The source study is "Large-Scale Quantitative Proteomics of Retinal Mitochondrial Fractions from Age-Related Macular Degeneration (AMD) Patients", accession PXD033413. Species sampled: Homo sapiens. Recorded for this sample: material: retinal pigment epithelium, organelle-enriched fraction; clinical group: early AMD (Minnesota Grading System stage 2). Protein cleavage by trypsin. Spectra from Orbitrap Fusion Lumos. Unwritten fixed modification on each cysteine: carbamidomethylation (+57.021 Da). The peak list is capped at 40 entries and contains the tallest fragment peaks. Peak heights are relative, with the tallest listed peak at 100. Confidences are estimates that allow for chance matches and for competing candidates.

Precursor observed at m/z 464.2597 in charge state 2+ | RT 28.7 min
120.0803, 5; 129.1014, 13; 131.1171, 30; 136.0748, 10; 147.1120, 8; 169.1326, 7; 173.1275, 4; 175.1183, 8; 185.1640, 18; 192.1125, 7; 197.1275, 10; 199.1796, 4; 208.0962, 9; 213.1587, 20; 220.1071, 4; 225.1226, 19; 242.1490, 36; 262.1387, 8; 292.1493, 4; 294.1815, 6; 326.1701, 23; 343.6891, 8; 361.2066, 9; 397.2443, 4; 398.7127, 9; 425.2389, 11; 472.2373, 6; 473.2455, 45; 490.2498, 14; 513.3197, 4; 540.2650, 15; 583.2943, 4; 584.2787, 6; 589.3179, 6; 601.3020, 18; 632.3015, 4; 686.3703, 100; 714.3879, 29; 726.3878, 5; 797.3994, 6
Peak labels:
  147.1120 y1 +K
  262.1387 y2 +D
  361.2066 y3 +V
  490.2498 y4 +E
  589.3179 y5 +V
  686.3703 y6 +P
  343.6891 y6(2+)
  242.1490 b2 +IQ
  129.1014 y1-18
  472.2373 y4-18
  797.3994 y7-17
  398.7127 y7-18(2+)
  225.1226 b2-17
  169.1326 int PV-28
  197.1275 int PV
  326.1701 int PVE
  425.2389 int PVEV
  540.2650 int PVEVD
Suggested sequence: IQPVEVDK [0.99]
Formula: C41H70N10O14
Calculated mass: 926.5073 Da
Precursor error: -2.6 ppm
Bond coverage: 6 of 7
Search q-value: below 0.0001
Protein: Glycine dehydrogenase (decarboxylating), mitochondrial (GLDC, P23378)
Position in protein: 665-672
Neutral mass: 926.505 Da
Order not fixed by the main ion series: I1-Q2